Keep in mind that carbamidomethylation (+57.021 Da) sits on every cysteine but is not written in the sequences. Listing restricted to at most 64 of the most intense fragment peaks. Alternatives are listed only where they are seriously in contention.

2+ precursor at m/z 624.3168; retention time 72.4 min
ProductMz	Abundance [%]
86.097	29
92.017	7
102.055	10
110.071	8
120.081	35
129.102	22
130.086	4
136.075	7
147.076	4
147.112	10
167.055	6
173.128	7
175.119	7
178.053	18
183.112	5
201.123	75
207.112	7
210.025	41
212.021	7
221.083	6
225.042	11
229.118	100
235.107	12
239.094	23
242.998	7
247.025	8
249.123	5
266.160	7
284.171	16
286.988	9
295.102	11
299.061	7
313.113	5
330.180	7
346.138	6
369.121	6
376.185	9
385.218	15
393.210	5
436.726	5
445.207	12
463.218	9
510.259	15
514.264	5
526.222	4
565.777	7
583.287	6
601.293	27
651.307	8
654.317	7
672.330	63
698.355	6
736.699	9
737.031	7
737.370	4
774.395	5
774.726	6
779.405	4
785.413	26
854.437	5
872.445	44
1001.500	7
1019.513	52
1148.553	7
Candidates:
1) VEFSIASETHK (prob. 99%)
PTMs: none
Elemental formula: C55H86N14O19
Error: -0.3 ppm
Explained intensity: 71%
Bonds covered: 10 of 10
Species: Homo sapiens
Observed mass: 1246.619 Da
Stretches of unproven order: none
Peak annotations: 86.097: imm. L/I; 102.055: imm. E; 110.071: imm. H; 120.081: imm. F; 129.102: y1-H2O+; 130.086: y1-NH3+; 147.112: y1+; 201.123: a2+; 207.112: internal FS-CO; 229.118: b2+; 235.107: internal FS; 266.160: y2-H2O+; 284.171: y2+; 376.185: b3+; 385.218: y3+; 393.210: y7++; 436.726: y8++; 445.207: b4-H2O+; 463.218: b4+; 510.259: y9++; 514.264: y4+; 565.777: y10-H2O++; 583.287: y5-H2O+; 601.293: y5+; 654.317: y6-H2O+; 672.330: y6+; 785.413: y7+; 854.437: y8-H2O+; 872.445: y8+; 1001.500: y9-H2O+; 1019.513: y9+; 1148.553: y10+

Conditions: Species in the dataset: Homo sapiens and Mus musculus. Digested with trypsin. Instrument = Q Exactive.